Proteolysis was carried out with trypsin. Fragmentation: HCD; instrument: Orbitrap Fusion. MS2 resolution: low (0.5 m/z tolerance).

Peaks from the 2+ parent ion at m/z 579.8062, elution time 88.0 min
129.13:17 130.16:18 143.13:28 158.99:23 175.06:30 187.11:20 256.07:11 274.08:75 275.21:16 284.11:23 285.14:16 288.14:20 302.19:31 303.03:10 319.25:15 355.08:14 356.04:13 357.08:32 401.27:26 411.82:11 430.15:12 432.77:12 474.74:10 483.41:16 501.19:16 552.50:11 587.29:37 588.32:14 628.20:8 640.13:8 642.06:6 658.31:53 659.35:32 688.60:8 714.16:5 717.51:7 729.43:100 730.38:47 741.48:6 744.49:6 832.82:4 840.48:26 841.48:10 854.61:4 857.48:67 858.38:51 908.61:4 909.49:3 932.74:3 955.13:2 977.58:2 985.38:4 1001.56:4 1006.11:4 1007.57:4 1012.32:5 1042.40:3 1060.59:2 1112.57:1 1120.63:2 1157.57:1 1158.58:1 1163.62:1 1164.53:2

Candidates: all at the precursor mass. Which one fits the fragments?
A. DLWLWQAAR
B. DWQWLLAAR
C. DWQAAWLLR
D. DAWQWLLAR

Answer: C (DWQAAWLLR). Ion types: b and y; matched: 3 for A, 5 for B, 10 for C and 4 for D.

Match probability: 99%
Explained peaks: [(158.99, "Imm-W"), (175.06, "y1"), (274.08, "a2"), (284.11, "b2-H2O"), (288.14, "y2"), (302.19, "b2"), (401.27, "y3"), (430.15, "b3"), (501.19, "b4"), (587.29, "y4"), (588.32, "y4 13C"), (658.31, "y5"), (729.43, "y6"), (730.38, "y6 13C"), (840.48, "y7-NH3"), (841.48, "y7-NH3 13C"), (857.48, "y7")]